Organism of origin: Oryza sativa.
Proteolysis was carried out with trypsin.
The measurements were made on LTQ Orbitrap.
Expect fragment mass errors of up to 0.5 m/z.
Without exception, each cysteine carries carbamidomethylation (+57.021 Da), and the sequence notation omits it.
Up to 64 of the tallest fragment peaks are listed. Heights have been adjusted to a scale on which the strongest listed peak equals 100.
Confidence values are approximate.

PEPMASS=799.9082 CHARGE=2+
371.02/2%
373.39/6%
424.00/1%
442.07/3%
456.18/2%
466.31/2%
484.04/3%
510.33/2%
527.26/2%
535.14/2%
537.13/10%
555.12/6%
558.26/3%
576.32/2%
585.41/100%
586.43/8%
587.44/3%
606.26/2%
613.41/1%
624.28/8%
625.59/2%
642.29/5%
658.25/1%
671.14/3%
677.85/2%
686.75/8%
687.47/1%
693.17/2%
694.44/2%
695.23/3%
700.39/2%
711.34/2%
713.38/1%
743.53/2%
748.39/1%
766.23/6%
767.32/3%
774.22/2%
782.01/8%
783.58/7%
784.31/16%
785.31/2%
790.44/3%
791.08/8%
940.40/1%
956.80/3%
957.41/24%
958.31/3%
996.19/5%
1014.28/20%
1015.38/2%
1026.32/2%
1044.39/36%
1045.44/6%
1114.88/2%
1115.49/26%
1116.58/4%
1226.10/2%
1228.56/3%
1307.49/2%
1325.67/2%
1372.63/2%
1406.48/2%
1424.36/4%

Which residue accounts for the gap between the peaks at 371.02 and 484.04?
Subtraction gives 113.02, which matches the residue mass of leucine or isoleucine (L/I) (113.08).

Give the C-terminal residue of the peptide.
It is arginine (R).

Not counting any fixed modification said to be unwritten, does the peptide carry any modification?
None.

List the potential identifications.
1) ILGSLASCPDPDVVR | 0.99

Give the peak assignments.
585.41 is y5; 1044.39 is y9; 1115.49 is y10; 957.41 is y8; 1014.28 is b10; 784.31 is b8-H2O; 537.13 is b6-H2O; 686.75 is y13^2; 791.08 is p-H2O^2; 624.28 is b7-H2O; 586.43 is y5+i; 373.39 is y3; 1045.44 is y9+i; 555.12 is b6; 642.29 is b7; 1116.58 is y10+i; 484.04 is b5; 558.26 is y10^2; 1228.56 is y11; 958.31 is y8+i; 456.18 is a5; 1372.63 is y13; 1325.67 is b13; 785.31 is b8-H2O+i; 527.26 is a6; 371.02 is b4; 1015.38 is b10+i